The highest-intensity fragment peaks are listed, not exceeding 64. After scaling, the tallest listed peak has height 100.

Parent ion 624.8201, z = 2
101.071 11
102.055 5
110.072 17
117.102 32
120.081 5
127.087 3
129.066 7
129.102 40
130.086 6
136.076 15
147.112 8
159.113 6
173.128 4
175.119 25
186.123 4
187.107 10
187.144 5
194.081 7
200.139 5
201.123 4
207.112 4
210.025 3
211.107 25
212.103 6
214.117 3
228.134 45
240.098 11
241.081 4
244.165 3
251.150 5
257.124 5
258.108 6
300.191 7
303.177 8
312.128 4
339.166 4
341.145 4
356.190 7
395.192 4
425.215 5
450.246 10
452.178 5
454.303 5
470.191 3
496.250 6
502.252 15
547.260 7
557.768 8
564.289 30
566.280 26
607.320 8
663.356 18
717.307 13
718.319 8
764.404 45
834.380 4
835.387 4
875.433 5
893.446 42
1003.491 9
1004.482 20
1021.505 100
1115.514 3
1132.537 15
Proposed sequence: VQQETVNFQR - high
Modified residues: none
Calculated monoisotopic mass: 1247.6258 Da
Precursor error: -0.2 ppm
Cleavages seen: 8 of 9
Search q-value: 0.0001
Source protein: Butyrophilin, subfamily 3, member A3 (Btnl4, A2CG29)
Position in protein: 282-291
Observed mass: 1247.626 Da
Peak annotations: y1 (175.119), y2 (303.177), y3 (450.246), y4 (564.289), y5 (663.356), y6 (764.404), y7 (893.446), y8 (1021.505), b2 (228.134), b3 (356.190), y4-NH3 (547.260), y7-H2O (875.433), y8-H2O (1003.491), y8-NH3 (1004.482), y8-H2O²⁺ (502.252), y9-NH3 (1132.537), y9-H2O²⁺ (566.280), b2-NH3 (211.107), b3-NH3 (339.166), a2 (200.139), int(TV-CO) (173.128), int(VN-CO) (186.123), int(TV) (201.123), int(VN) (214.117), int(QE-H2O) (240.098), int(QQ) (257.124), int(QE) (258.108), imm. Q (101.071), imm. E (102.055), imm. F (120.081)

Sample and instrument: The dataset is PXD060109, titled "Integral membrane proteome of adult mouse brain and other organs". The biological source of the sample is Mus musculus. Sample details: genotype: wild type; material: intestine; extract: integral membrane fraction (carbonate-extracted); time: adult. Cleavage enzyme: trypsin.